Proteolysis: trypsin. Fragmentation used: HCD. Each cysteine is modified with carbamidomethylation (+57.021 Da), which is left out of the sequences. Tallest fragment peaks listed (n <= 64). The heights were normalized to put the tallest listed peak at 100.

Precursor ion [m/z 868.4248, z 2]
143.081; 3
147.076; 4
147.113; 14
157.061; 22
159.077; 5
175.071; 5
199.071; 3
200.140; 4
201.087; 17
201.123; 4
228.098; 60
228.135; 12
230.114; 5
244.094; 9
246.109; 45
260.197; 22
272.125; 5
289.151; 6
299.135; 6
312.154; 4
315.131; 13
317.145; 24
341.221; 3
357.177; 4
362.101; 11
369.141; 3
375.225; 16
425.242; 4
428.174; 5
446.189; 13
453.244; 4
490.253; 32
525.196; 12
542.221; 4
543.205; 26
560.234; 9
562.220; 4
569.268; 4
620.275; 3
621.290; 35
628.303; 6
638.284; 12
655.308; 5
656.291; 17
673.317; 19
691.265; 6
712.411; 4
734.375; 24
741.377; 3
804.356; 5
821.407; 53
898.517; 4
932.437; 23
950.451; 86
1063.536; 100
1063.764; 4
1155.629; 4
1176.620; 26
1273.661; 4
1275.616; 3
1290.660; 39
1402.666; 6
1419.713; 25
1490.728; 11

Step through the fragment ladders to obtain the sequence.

The 2+ precursor ion, m/z 868.4248, has neutral mass 1734.835 Da.

Reading the y ions from the C-terminus, with water plus a proton (19.018) as the start:
y1 147.113: +128.095 = K
y2 260.197: +113.084 = L/I
y3 375.225: +115.028 = D
y4 490.253: +115.028 = D
y5 621.290: +131.037 = M
y6 734.375: +113.085 = L/I
y7 821.407: +87.032 = S
y8 950.451: +129.044 = E
y9 1063.536: +113.085 = L/I
y10 1176.620: +113.084 = L/I
y11 1290.660: +114.040 = N
y12 1419.713: +129.053 = E
Mass difference, last y ion to MH+: 316.13 = perhaps C(+57.02) + R (order unknown)

b fragments, read from the N-terminus, starting with one proton (1.007):
b2 175.071: +174.064 = possibly S + S
b3 246.109: +71.038 = A
b4 317.145: +71.036 = A
b5 446.189: +129.044 = E
b6 560.234: +114.045 = N
b7 673.317: +113.083 = L/I

These singly charged ions give only part of the sequence: <gap 174.064>AAENLLESLMDDLK. I and L are not distinguished.

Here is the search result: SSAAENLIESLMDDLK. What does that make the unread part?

174.064 Da is SS, whose residues add up to 174.064.
The whole peptide comes to 1734.835 Da, against 1734.835 measured.

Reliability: 99%
Identified fragments:
  143.08 internal-AA
  147.08 a2
  147.11 y1
  157.06 b2-H2O
  159.08 internal-SA
  175.07 b2
  200.14 internal-NL-CO
  201.09 internal-AE
  201.12 internal-SL
  228.10 b3-H2O
  228.14 internal-NL
  230.11 internal-SAA
  244.09 internal-EN
  246.11 b3
  260.20 y2
  272.13 internal-AAE
  289.15 a4
  299.14 b4-H2O
  315.13 internal-AEN
  317.15 b4
  341.22 internal-NLI
  357.18 internal-ENL
  362.10 internal-MDD
  375.23 y3
  428.17 b5-H2O
  446.19 b5
  490.25 y4
  542.22 b6-H2O
  543.21 b6-NH3
  560.23 b6
  621.29 y5
  655.31 b7-H2O
  656.29 b7-NH3
  673.32 b7
  734.38 y6
  821.41 y7
  932.44 y8-H2O
  950.45 y8
  1063.54 y9
  1176.62 y10
  1290.66 y11
  1402.67 y12-NH3
  1419.71 y12